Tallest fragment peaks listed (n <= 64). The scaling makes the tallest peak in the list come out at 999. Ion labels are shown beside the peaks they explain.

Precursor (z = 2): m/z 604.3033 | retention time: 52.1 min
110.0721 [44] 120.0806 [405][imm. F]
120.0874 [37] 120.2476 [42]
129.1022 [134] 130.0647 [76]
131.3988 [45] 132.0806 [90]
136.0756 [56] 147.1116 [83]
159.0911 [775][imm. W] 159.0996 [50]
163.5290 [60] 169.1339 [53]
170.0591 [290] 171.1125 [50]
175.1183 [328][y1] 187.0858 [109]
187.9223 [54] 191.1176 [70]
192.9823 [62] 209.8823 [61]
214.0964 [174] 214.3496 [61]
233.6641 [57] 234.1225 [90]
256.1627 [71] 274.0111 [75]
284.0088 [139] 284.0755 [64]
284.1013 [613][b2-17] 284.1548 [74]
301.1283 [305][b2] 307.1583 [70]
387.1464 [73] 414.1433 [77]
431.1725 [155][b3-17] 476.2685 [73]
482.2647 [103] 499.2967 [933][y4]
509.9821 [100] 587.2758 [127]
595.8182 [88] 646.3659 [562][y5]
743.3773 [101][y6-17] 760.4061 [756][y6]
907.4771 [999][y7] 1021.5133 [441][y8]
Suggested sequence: WNFNFPNIR
Probability: 99%
Theoretical neutral mass: 1206.5934 Da; Protein: Proline-rich protein 11 (PRR11, Q96HE9); Position in protein: 62-70; Neutral mass: 1206.592 Da

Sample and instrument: The material is from Homo sapiens. Ions fragmented via HCD.